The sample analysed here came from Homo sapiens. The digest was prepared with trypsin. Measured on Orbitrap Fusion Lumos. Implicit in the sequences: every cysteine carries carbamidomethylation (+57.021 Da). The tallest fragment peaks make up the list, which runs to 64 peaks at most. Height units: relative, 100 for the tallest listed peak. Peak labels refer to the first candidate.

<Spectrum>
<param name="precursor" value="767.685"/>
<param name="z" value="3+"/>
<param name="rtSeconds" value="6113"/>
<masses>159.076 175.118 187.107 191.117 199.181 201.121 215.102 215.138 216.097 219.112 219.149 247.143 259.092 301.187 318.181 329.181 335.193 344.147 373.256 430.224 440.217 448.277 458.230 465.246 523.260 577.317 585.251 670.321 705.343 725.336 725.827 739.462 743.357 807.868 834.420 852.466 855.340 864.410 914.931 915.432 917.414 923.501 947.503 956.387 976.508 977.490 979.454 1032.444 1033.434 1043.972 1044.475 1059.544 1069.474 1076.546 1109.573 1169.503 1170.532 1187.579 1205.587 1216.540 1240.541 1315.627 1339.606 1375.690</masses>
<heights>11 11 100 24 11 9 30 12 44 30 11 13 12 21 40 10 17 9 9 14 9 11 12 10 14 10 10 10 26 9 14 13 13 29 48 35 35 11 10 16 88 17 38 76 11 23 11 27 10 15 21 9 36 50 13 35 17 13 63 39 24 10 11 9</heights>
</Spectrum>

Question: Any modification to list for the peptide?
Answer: None.

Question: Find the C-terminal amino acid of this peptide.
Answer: Arginine [R].

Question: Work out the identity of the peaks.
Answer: 175.12 (y1) | 187.11 (a2) | 215.10 (b2) | 344.15 (b3) | 373.26 (y3) | 585.25 (y10²⁺) | 705.34 (y6) | 725.34 (y13-H2O²⁺) | 725.83 (y13-NH3²⁺) | 807.87 (y14²⁺) | 864.41 (y15²⁺) | 914.93 (y16²⁺) | 915.43 (y16²⁺ iso1) | 917.41 (y8) | 956.39 (b17-NH3²⁺) | 979.45 (y17²⁺) | 1032.44 (y9) | 1043.97 (y18²⁺) | 1044.48 (b9-NH3) | 1169.50 (y10) | 1240.54 (y11) | 1339.61 (y12)

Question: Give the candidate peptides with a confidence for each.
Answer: DVEETLFQVAHDPDCGDVVR - firm

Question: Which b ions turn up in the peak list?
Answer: b2 and b3.

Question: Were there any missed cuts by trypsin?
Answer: Missed sites: 0.